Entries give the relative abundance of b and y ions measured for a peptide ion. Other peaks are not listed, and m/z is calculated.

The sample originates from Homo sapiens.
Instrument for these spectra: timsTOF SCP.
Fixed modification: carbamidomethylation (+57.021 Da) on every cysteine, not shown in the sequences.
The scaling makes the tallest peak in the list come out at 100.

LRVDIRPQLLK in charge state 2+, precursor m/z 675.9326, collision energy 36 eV
  484.288 : 100 b4
  597.372 : 76 b5
  598.392 : 72 y5
  867.577 : 83 y7
  982.604 : 84 y8

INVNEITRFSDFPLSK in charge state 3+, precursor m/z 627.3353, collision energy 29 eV
  228.134 : 82 b2
  234.145 : 67 y2
  327.203 : 63 b3
  444.282 : 61 y4
  548.793 : 90 y9^2
  570.288 : 46 b5
  591.350 : 70 y5
  655.859 : 76 y11^2
  706.377 : 56 y6
  720.380 : 54 y12^2
  777.402 : 60 y13^2
  784.420 : 53 b7
  826.936 : 100 y14^2
  883.957 : 74 y15^2
  1439.753 : 6 y12

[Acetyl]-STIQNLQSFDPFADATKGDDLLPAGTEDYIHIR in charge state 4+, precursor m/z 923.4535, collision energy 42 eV
  344.182 : 75 b3
  351.208 : 72 y5^2
  425.262 : 15 y3
  472.240 : 57 b4
  473.243 : 80 y7^2
  586.283 : 43 b5
  636.323 : 99 y11^2
  692.865 : 100 y12^2
  699.367 : 39 b6
  701.409 : 78 y5
  816.436 : 57 y6
  914.458 : 49 b8
  945.479 : 73 y7
  1103.548 : 34 y9
  1271.638 : 41 y11
  1273.606 : 29 b11

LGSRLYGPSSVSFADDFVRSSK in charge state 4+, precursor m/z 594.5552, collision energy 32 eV
  477.278 : 37 y4
  527.330 : 58 b5
  559.304 : 100 b11^2
  586.291 : 29 y10^2
  629.807 : 32 y11^2
  679.341 : 75 y12^2
  690.393 : 26 b6
  723.415 : 33 y6
  747.415 : 44 b7
  838.442 : 56 y7
  953.469 : 36 y8
  1024.506 : 69 y9

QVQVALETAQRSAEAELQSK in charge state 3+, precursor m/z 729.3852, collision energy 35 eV
  338.187 : 42 y6^2
  356.193 : 80 b3
  362.203 : 84 y3
  438.227 : 81 y8^2
  455.261 : 58 b4
  475.287 : 44 y4
  526.298 : 34 b5
  604.330 : 49 y5
  623.823 : 46 y11^2
  656.354 : 12 b12^2
  659.341 : 58 y12^2
  675.367 : 48 y6
  709.865 : 60 y13^2
  774.387 : 60 y14^2
  830.929 : 100 y15^2
  866.447 : 43 y16^2
  875.447 : 46 y8
  915.981 : 40 y17^2
  962.479 : 35 y9
  980.011 : 31 y18^2
  1246.639 : 13 y11

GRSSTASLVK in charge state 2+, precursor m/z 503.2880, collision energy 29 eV
  246.181 : 79 y2
  388.194 : 51 b4
  517.334 : 100 y5
  560.279 : 42 b6
  647.311 : 39 b7
  705.414 : 48 y7
  760.395 : 96 b8
  859.463 : 43 b9

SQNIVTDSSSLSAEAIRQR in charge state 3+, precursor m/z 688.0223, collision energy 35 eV
  303.178 : 77 y2
  330.141 : 90 b3
  443.225 : 55 b4
  542.293 : 49 b5
  609.333 : 73 y11^2
  760.887 : 94 y14^2
  810.421 : 76 y15^2
  866.963 : 75 y16^2
  923.984 : 100 y17^2

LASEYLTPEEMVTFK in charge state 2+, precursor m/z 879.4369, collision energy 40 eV
  272.160 : 100 b3
  395.229 : 67 y3
  401.203 : 49 b4
  494.297 : 41 y4
  564.266 : 56 b5
  625.338 : 27 y5
  677.350 : 51 b6
  754.380 : 26 y6
  778.398 : 51 b7
  980.476 : 86 y8
  1081.523 : 54 y9
  1194.608 : 46 y10
  1357.671 : 32 y11

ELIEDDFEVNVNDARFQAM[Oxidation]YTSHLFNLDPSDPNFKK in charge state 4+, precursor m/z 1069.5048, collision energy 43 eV
  243.134 : 100 b2
  356.218 : 80 b3
  485.261 : 51 b4
  600.288 : 25 b5
  633.372 : 70 y5
  715.314 : 62 b6
  932.484 : 81 y8
  991.425 : 79 b8

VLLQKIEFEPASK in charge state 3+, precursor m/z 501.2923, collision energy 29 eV
  402.235 : 89 y4
  588.817 : 100 y10^2
  678.346 : 83 y6
  807.388 : 30 y7
  824.524 : 49 b7
  920.472 : 86 y8

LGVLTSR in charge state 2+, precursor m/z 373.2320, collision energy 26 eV
  270.181 : 60 b3
  363.199 : 100 y3
  476.283 : 41 y4
  575.351 : 30 y5
  632.373 : 91 y6

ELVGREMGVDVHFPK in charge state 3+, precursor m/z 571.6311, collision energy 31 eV
  244.166 : 66 y2
  391.234 : 56 y3
  515.263 : 23 y9^2
  528.293 : 53 y4
  555.325 : 100 b5
  627.361 : 51 y5
  686.346 : 74 y12^2
  735.880 : 94 y13^2
  742.388 : 33 y6
  792.422 : 45 y14^2
  841.457 : 41 y7
  898.478 : 53 y8

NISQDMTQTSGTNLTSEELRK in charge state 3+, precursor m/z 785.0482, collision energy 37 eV
  228.134 : 24 b2
  303.214 : 46 y2
  315.166 : 78 b3
  381.211 : 62 y6^2
  431.735 : 52 y7^2
  443.225 : 54 b4
  488.277 : 33 y8^2
  545.299 : 56 y9^2
  558.252 : 54 b5
  667.849 : 41 y12^2
  674.383 : 90 y5
  689.292 : 31 b6
  718.373 : 29 y13^2
  761.415 : 35 y6
  782.402 : 26 y14^2
  790.340 : 35 b7
  862.463 : 42 y7
  898.446 : 47 y16^2
  955.960 : 56 y17^2
  1019.989 : 100 y18^2
  1063.505 : 79 y19^2
  1435.739 : 34 y13